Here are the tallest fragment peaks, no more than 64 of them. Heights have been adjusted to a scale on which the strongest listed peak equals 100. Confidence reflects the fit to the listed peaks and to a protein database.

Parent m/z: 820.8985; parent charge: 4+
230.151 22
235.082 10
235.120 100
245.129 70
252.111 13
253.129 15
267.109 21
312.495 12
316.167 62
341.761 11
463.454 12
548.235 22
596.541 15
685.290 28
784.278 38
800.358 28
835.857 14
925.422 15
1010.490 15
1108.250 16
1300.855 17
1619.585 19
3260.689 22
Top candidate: TKPFAWGDGNHTLFHNPHVNPLPTGYEHP
Probability: 60%
Next best: something else (40%)
Precursor neutral mass: 3279.565 Da
Fragment matches:
* 253.13 = y2 +HP
* 800.36 = y7
* 1010.49 = y9 +PL
* 230.15 = b2 +TK
* 235.12 = y2-H2O
* 685.29 = y6-H2O

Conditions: The sample material stems from Mus musculus. Conditions of this sample: material: heart mitochondria; extract: digitonin, BN-PAGE gel slices. Enzyme: trypsin. Data acquired on Q Exactive. Note that fragments of known charge are reported as if singly charged.